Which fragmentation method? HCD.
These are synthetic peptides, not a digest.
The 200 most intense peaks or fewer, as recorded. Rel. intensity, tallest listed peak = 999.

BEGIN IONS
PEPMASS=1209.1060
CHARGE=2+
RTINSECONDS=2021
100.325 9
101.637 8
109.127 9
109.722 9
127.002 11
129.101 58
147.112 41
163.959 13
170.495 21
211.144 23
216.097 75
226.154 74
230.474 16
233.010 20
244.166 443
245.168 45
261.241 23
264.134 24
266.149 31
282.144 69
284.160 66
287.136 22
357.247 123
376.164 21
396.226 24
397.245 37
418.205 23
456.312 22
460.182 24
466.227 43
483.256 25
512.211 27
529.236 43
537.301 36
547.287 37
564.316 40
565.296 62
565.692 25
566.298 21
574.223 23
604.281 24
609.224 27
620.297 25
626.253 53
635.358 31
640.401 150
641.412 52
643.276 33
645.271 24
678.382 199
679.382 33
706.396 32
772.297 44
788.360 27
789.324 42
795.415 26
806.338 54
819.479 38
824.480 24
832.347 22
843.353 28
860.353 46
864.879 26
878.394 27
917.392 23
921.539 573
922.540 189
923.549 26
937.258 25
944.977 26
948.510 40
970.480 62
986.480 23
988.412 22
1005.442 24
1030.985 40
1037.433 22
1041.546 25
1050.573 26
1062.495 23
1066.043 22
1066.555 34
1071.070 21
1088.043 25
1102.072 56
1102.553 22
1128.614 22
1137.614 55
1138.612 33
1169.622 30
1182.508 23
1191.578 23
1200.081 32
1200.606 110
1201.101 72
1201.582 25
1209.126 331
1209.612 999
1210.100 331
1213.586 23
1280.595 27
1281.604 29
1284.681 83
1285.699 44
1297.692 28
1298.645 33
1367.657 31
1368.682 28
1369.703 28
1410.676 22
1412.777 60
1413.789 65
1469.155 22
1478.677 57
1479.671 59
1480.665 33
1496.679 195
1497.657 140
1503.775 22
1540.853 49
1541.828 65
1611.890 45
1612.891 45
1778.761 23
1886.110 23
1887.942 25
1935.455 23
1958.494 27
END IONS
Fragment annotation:
147.112	y1
244.166	y2
357.247	y3
456.312	y4
640.401	y6
824.480	y8
921.539	y9
1050.573	y10
1137.614	y11
1284.681	y12
1412.777	y13
1540.853	y15
1611.890	y16
944.977	y18(2+)
1066.043	y20(2+)
216.097	b2
287.136	b3
529.236	b5
643.276	b6
806.338	b7
1005.442	b10
1280.595	b12
1367.657	b13
1496.679	b14
1030.985	b20(2+)
129.101	y1-18
226.154	y2-18
512.211	b5-17
626.253	b6-17
789.324	b7-17
860.353	b8-17
917.392	b9-17
988.412	b10-17
1478.677	b14-18
1479.671	b14-17
788.360	b15-18(2+)
1200.081	parent-18(2+)
1200.606	parent-17(2+)
211.144	int. LP
264.134	int. PPS-18
266.149	int. PSV-18
282.144	int. PPS
284.160	int. PSV
397.245	int. PSVL
466.227	int. PPSPS
565.296	int. PPSPSV
245.168	y2 M+1
566.298	int. PPSPSV M+1
922.540	y9 M+1
923.549	y9 M+2
1138.612	y11 M+1
1201.101	parent-17(2+) M+1
1281.604	b12 M+1
1413.789	y13 M+1
1480.665	b14-17 M+1
1612.891	y16 M+1
Ranking: {"SQANQNYAGAKFSEPPSPSVLPK": "99%"}
Mods: none
Elemental formula: C107H165N29O35
Calculated mass: 2416.2023 Da
Explained intensity: 50%
Cleavages seen: 17 of 22
Residues the ladder does not order: S1-Q2, N4-Q5, G9-A10, P16-S17, P18-S19